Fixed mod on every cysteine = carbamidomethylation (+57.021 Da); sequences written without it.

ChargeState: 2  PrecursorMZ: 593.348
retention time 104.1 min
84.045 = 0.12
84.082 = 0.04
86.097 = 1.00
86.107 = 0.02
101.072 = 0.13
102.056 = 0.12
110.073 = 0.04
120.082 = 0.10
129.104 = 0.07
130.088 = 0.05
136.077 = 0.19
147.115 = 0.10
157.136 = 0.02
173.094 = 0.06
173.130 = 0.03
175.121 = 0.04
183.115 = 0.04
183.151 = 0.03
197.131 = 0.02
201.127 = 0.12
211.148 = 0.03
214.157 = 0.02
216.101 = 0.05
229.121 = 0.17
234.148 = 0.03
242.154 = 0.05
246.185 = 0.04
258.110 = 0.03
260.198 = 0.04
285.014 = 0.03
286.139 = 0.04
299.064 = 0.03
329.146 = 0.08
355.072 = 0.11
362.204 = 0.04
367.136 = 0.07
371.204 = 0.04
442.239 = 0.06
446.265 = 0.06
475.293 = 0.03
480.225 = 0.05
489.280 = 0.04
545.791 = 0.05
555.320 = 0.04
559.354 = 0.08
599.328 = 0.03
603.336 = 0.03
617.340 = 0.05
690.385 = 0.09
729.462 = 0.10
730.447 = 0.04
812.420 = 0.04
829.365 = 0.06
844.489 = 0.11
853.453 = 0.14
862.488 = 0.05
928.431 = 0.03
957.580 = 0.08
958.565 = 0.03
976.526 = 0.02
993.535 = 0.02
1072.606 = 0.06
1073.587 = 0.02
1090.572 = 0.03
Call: LDLDGIIAEVK (99%)
PTMs: none; Molecular formula: C53H92N12O18; Backbone bonds with an ion: 8 of 10; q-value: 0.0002; Protein's organism: Homo sapiens; Observed mass: 1184.681 Da
Fragment assignments: E-H2O immonium at 84.045, K-NH3 immonium at 84.082, L/I immonium at 86.097, E immonium at 102.056, y1-H2O at 129.104, y1-NH3 at 130.088, y1 at 147.115, a2 at 201.127, b2 at 229.121, y2 at 246.185, y4 at 446.265, y5 at 559.354, y7 at 729.462, y8 at 844.489, y9 at 957.580, y10 at 1072.606

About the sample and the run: Species of origin: Homo sapiens. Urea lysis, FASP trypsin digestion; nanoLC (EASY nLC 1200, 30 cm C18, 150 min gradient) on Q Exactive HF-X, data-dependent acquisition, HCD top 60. The protein sample was treated with trypsin for digestion. Fragmentation by HCD.